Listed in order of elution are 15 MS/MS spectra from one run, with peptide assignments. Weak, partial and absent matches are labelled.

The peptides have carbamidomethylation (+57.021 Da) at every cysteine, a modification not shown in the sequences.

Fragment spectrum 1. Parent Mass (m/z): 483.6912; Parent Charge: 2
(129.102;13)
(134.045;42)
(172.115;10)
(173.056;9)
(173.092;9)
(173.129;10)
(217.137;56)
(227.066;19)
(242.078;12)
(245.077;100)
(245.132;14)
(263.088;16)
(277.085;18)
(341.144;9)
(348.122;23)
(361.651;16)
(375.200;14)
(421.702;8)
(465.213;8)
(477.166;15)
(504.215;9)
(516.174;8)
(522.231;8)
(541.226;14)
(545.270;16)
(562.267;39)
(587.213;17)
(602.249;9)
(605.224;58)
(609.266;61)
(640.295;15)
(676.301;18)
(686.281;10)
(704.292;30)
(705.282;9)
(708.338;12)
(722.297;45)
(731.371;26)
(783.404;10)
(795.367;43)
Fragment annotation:
ion	m/z
y1 +D	134.045
y2 +E	263.088
b2 +M[Oxidation]E	277.085
b3 +A	348.122
b4 +E	477.166
b6 +AG	605.224
b7 +V	704.292
y2-18	245.077
b6-64	541.226
b6-18	587.213
b7-64	640.295
b7-18	686.281
a7	676.301
Sequences that fit: {"M[Oxidation]EAEAGVED": "90%"}

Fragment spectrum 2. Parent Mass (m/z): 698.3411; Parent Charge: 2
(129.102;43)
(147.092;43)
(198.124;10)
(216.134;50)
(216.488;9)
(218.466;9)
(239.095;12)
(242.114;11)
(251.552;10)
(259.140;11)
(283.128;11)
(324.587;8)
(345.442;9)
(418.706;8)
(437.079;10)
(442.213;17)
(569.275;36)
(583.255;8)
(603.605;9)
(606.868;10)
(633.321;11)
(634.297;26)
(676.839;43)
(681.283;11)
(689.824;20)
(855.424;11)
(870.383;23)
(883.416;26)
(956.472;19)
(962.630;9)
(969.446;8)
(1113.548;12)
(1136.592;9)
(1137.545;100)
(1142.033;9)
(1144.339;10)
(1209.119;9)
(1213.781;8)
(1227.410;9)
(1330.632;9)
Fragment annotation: none made
Sequences that fit: unidentified

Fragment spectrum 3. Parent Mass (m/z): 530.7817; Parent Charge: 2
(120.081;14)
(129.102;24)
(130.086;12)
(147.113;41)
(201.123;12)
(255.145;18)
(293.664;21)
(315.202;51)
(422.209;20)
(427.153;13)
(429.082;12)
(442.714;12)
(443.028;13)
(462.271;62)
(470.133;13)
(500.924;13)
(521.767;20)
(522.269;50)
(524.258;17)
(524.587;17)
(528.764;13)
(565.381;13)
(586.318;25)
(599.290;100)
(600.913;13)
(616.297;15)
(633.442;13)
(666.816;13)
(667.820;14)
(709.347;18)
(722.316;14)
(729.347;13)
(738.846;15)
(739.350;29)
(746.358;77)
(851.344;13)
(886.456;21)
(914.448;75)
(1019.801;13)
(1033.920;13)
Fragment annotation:
ion	m/z
y1 +K	147.113
y3 +PA	315.202
y4 +F	462.271
b5	599.290
b6 +F	746.358
b7^2+ +P	422.209
b8 +A	914.448
y1-18	129.102
y1-17	130.086
y2-17	201.123
a8	886.456
prec-17^2+	522.269
imm F	120.081
Sequences that fit: {"NNRVDFPAK": "70%"}

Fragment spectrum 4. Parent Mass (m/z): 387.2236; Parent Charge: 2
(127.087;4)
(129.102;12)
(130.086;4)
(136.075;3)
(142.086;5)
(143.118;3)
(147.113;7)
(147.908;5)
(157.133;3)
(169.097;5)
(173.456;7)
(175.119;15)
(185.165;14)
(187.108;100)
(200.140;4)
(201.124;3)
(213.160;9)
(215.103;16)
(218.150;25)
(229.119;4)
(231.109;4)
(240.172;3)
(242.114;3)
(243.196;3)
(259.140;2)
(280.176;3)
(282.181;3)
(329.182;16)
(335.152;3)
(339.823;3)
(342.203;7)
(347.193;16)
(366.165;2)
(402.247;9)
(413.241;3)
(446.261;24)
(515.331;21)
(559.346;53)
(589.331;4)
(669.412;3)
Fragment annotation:
ion	m/z
y1 +K	147.113
y2 +A	218.150
y3 +E	347.193
y4 +V	446.261
y5 +L	559.346
y5^2+	280.176
b2 +DV	215.103
y1-18	129.102
y1-17	130.086
y2-18	200.140
y2-17	201.124
y3-18	329.182
a2	187.108
internal-VL-28	185.165
internal-VL	213.160
internal-VE	229.119
internal-LVE	342.203
internal-LVEA	413.241
Sequences that fit: {"DVLVEAK": "90%"}

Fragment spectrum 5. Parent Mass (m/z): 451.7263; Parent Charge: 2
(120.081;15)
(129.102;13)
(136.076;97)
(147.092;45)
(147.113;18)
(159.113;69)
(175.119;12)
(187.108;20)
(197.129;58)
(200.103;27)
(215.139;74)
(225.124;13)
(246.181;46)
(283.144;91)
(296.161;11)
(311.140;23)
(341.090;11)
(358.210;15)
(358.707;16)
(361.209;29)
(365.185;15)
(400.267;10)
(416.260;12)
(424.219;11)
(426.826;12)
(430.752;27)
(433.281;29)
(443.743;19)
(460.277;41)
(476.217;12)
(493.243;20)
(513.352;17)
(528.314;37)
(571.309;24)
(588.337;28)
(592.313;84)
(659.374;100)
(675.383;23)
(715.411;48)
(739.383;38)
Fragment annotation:
ion	m/z
y1 +K	147.113
y3 +M[Oxidation]A	365.185
y4 +Q	493.243
y5 +V	592.313
y6 +F	739.383
b2 +YF	311.140
y1-18	129.102
y4-17	476.217
y5-64	528.314
y6-64	675.383
a2	283.144
imm F	120.081
imm Y	136.076
Sequences that fit: {"YFVQM[Oxidation]AK": "95%"}
Probably mixed in: EIAQVDVK/2 at m/z 451.25, with y2 246.181, y3 361.209, y4 460.277, y5 588.337, y6 659.374

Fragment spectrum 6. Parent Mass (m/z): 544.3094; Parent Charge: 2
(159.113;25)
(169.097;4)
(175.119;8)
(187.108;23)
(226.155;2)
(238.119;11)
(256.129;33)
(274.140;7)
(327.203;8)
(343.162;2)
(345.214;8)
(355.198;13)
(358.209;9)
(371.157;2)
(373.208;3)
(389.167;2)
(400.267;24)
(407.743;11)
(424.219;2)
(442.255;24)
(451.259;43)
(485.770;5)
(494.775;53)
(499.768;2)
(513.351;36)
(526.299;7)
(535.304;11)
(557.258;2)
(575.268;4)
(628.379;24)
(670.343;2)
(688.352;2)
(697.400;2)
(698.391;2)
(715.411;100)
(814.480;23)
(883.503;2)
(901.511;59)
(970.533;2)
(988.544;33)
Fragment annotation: none made
Sequences that fit: unidentified

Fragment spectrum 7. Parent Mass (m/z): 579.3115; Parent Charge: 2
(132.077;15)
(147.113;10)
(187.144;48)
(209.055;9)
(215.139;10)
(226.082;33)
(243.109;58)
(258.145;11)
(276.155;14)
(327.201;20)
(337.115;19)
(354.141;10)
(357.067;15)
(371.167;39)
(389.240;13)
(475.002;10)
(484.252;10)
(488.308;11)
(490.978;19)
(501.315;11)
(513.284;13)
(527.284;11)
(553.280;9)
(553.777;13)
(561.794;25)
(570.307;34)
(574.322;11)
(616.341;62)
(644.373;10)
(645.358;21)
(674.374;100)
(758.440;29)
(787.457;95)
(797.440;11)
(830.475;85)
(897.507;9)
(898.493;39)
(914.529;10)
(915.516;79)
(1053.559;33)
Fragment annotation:
ion	m/z
y1 +K	147.113
y2 +E	276.155
y3 +L	389.240
y4 +V	488.308
y6 +GE	674.374
y7 +I	787.457
y8 +Q	915.516
b2 +NQ	243.109
b3 +Q	371.167
b4 +I	484.252
y2-18	258.145
y8-18	897.507
y8-17	898.493
y9-18^2+	513.284
b2-17	226.082
b3-17	354.141
prec-18^2+	570.307
Sequences that fit: {"NQQIGEVLEK": "99%"}
Probably mixed in: QDGVLAGAEVAK/2 at m/z 579.31, with y6 574.322, y7 645.358, y8 758.440, y10 914.529

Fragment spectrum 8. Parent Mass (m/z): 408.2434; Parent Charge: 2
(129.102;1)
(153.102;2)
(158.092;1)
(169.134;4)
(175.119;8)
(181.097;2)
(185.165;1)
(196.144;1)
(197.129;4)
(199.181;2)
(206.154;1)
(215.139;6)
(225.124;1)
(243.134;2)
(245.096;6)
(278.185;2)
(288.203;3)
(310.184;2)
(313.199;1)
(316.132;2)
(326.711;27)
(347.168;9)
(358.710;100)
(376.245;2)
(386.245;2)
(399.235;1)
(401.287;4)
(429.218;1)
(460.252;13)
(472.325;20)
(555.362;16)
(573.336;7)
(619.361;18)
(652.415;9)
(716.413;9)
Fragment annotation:
ion	m/z
y1 +R	175.119
y2 +L	288.203
y3 +L	401.287
y4 +A	472.325
y5 +M[Oxidation]	619.361
y5^2+	310.184
y6 +P	716.413
y6^2+	358.710
b2 +VP	197.129
y1-17	158.092
y5-64	555.362
y5-64^2+	278.185
y6-64	652.415
y6-64^2+	326.711
a2	169.134
prec-64^2+	376.245
prec-18^2+	399.235
internal-PM[Oxidation]	245.096
internal-PM[Oxidation]A	316.132
internal-PM[Oxidation]AL	429.218
Sequences that fit: {"VPM[Oxidation]ALLR": "98%"}

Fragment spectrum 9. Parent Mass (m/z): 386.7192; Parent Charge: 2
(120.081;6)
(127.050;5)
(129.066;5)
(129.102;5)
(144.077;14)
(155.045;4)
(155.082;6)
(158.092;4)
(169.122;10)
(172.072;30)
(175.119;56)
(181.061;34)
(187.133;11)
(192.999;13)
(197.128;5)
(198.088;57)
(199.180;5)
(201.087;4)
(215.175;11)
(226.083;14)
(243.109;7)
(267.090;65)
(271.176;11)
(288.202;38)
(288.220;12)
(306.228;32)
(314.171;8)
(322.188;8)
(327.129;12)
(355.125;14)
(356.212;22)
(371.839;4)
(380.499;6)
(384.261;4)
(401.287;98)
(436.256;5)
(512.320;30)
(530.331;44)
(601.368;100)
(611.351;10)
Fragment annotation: none made
Sequences that fit: no peptide assigned

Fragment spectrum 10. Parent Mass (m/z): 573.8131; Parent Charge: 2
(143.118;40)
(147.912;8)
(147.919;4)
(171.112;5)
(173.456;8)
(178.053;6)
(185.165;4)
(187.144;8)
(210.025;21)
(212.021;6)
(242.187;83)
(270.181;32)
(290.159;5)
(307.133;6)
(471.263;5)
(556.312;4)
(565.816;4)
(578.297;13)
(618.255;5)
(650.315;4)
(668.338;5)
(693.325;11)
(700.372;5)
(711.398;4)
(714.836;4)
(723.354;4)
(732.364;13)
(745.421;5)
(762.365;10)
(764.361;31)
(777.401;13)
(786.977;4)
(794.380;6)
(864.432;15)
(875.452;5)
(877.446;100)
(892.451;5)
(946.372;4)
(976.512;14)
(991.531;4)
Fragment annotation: none made
Sequences that fit: not identified

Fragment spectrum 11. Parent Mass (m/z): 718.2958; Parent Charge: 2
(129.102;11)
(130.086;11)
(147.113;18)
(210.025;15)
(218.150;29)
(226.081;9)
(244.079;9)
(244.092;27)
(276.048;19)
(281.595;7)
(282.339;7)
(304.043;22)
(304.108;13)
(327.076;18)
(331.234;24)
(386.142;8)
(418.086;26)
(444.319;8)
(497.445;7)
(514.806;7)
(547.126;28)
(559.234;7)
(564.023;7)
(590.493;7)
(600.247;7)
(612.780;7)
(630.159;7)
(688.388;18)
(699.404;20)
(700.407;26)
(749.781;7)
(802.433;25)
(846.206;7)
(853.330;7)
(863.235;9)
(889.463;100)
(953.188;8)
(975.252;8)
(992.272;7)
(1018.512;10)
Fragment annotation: none made
Sequences that fit: no confident match

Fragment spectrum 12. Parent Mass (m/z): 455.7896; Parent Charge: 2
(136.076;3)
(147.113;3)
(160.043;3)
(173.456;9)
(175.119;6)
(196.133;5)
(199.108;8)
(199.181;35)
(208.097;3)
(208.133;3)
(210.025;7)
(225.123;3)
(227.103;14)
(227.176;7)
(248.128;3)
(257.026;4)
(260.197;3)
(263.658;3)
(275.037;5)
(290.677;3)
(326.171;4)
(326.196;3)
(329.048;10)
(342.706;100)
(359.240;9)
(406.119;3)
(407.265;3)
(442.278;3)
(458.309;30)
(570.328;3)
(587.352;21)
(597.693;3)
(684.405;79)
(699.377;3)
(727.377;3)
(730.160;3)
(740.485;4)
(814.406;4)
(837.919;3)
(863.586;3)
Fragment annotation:
ion	m/z
y1 +R	175.119
y3 +LA	359.240
y4 +V	458.309
y5 +E	587.352
y6 +P	684.405
y6^2+	342.706
b2 +LI	227.176
y5-17	570.328
a2	199.181
internal-PE-28	199.108
internal-PE	227.103
internal-PEV	326.171
Sequences that fit: {"LIPEVLAR": "90%"}

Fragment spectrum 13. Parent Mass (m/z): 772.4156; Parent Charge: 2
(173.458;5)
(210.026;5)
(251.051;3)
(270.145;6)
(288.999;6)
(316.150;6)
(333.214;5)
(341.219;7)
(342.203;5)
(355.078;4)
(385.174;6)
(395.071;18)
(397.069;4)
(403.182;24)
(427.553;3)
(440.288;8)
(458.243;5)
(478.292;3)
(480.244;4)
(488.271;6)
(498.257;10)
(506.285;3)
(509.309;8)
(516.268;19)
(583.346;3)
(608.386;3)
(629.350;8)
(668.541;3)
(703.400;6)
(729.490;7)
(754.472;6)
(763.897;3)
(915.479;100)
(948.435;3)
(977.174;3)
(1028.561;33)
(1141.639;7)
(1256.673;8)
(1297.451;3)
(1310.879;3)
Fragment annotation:
ion	m/z
y7	703.400
y9 +PD	915.479
y9^2+	458.243
y10 +L	1028.561
y11 +I	1141.639
y12 +D	1256.673
b4	403.182
b5 +I	516.268
b6 +L	629.350
b3-18	270.145
b4-18	385.174
b5-18	498.257
a5	488.271
prec-17^2+	763.897
internal-SID	316.150
internal-IDI	342.203
Sequences that fit: {"SSIDILPDGSITTPK": "90%"}

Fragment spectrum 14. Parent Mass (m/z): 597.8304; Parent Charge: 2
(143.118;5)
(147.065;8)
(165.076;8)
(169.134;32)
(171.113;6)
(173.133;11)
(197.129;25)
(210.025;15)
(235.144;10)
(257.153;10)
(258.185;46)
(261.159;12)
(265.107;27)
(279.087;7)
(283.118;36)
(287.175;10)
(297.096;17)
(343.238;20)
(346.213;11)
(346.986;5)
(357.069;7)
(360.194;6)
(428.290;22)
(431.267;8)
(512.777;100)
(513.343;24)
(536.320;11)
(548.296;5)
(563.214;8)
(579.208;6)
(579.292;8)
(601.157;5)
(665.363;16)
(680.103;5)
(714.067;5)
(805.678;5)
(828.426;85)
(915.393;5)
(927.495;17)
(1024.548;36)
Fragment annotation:
ion	m/z
y4	536.320
y5 +E	665.363
y6 +Y	828.426
y7 +V	927.495
y8 +P	1024.548
y8^2+	512.777
y9^2+ +A	548.296
b2 +VA	171.113
a2	143.118
internal-PV-28	169.134
internal-PV	197.129
internal-FL	261.159
internal-PVY	360.194
Sequences that fit: {"VAPVYEFLTR": "98%"}

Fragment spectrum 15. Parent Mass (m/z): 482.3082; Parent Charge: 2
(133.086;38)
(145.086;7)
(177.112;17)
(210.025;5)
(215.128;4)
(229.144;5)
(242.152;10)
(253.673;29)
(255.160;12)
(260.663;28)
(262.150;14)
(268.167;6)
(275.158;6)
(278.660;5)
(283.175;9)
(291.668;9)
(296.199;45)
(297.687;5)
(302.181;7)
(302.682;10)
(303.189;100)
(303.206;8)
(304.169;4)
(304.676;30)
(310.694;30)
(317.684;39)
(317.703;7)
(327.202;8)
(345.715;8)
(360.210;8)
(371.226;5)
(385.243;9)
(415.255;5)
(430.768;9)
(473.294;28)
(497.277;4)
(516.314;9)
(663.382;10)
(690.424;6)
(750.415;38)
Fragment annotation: none made
Sequences that fit: no peptide assigned

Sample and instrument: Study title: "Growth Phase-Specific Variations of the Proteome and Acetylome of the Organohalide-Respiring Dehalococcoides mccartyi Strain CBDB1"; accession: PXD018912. The sample comes from Dehalococcoides mccartyi CBDB1. The study examines how the proteome and the lysine acetylome of the organohalide-respiring bacterium Dehalococcoides mccartyi strain CBDB1 change across growth phases when it grows on 1,2,3-trichlorobenzene. Triplicate cultures were harvested in exponential and stationary phase. A second experiment also covered the inoculum and a control culture without electron acceptor, alongside transcript quantification of reductive dehalogenase genes. Experimental condition: strain: CBDB1; material: cells; medium: carbonate-buffered synthetic medium with acetate, hydrogen and 1,2,3-trichlorobenzene. enzyme=trypsin.